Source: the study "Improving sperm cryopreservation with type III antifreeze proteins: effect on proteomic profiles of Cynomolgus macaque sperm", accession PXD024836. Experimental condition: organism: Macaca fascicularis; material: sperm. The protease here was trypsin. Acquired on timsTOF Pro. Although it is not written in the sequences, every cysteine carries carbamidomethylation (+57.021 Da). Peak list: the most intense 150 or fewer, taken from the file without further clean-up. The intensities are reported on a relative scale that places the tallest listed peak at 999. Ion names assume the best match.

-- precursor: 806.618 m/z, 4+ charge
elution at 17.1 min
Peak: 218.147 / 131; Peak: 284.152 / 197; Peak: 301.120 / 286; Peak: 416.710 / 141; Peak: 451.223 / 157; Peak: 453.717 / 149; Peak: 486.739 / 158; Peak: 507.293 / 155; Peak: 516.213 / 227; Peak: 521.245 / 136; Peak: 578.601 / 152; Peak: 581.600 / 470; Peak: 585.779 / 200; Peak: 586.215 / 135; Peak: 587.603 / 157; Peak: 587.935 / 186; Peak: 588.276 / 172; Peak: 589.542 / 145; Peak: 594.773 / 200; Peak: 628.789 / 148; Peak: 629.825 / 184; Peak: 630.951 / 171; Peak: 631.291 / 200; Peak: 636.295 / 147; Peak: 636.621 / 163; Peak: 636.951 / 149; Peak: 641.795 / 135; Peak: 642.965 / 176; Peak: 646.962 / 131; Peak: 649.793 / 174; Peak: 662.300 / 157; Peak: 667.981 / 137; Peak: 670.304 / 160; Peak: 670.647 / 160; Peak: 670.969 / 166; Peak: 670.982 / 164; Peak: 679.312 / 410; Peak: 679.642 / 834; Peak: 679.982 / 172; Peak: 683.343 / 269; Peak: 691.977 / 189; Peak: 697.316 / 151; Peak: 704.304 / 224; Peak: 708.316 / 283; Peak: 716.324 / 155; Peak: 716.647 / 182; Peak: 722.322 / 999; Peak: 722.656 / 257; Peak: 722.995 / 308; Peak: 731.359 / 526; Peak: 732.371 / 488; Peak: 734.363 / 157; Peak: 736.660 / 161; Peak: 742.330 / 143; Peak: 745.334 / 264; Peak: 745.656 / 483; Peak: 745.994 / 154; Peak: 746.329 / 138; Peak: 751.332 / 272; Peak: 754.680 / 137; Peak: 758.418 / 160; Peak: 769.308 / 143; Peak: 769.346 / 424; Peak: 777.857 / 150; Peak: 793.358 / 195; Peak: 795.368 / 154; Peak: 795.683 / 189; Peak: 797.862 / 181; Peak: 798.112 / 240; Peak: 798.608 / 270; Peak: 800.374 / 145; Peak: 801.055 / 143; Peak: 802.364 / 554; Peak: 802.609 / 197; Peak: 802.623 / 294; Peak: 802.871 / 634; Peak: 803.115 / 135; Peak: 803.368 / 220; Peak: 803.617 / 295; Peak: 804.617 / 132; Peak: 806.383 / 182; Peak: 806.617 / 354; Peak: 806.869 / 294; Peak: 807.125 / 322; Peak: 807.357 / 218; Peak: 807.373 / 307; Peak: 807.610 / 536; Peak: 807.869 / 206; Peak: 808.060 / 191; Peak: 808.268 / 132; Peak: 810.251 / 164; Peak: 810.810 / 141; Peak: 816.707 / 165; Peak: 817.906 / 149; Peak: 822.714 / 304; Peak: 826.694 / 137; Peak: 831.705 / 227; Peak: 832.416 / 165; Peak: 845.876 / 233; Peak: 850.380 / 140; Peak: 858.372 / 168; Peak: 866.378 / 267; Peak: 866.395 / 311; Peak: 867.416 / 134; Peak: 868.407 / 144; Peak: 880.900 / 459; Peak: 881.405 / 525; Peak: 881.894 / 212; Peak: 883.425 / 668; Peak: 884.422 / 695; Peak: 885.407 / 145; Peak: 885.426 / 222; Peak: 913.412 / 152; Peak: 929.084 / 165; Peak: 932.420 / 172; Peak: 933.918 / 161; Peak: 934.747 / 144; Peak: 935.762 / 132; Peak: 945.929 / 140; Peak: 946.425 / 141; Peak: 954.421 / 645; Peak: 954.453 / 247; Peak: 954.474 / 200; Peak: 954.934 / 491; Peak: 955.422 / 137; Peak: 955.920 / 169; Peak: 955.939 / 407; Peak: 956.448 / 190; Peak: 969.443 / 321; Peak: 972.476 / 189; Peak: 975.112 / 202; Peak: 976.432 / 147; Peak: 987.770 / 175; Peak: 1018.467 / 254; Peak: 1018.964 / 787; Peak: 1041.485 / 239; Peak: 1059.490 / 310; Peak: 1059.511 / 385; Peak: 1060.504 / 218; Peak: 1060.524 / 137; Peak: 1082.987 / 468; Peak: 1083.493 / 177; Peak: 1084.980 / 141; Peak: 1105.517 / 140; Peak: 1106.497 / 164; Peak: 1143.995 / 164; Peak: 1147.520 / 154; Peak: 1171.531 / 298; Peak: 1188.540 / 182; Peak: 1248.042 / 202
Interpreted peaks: 218.147 = y(2) | 731.359 = y(6) | 832.416 = y(7) | 416.710 = y(7)^2 | 451.223 = y(8)^2 | 972.476 = y(9) | 486.739 = y(9)^2 | 1059.511 = y(10) | 1188.540 = y(11) | 594.773 = y(11)^2 | 975.112 = y(27)^3 | 516.213 = b(4) | 704.304 = b(6) | 1059.490 = b(9) | 880.900 = b(16)^2 | 587.603 = b(16)^3 | 954.453 = b(17)^2 | 636.621 = b(17)^3 | 1018.467 = b(18)^2 | 679.312 = b(18)^3 | 1082.987 = b(19)^2 | 722.322 = b(19)^3 | 751.332 = b(20)^3 | 831.705 = b(23)^3 | 883.425 = y(8)-H2O | 884.422 = y(8)-NH3 | 954.474 = y(9)-H2O | 1171.531 = y(11)-NH3 | 585.779 = y(11)-H2O^2 | 649.793 = y(12)-H2O^2 | 586.215 = b(5)-NH3 | 913.412 = b(8)-H2O | 1041.485 = b(9)-H2O | 521.245 = b(9)-H2O^2 | 742.330 = b(13)-H2O^2 | 945.929 = b(17)-NH3^2 | 802.364 = prec-NH3^4 | 806.617 = prec^4 | 587.935 = b(16)^3 iso1 | 636.951 = b(17)^3 iso1 | 679.642 = b(18)^3 iso1 | 679.982 = b(18)^3 iso2 | 722.656 = b(19)^3 iso1 | 722.995 = b(19)^3 iso2 | 802.609 = prec-NH3^4 iso1 | 806.869 = prec^4 iso1 | 807.125 = prec^4 iso2 | 807.373 = prec^4 iso3 | 881.405 = b(16)^2 iso1 | 885.426 = y(8)-NH3 iso1 | 946.425 = b(17)-NH3^2 iso1 | 1060.524 = y(10) iso1 | 1083.493 = b(19)^2 iso1
Proposed peptides:
- YHSQSTQVQAHPHSTAFQESAS[-18.0106]TPETWAK [0.35]
Observed mass: 3222.443 Da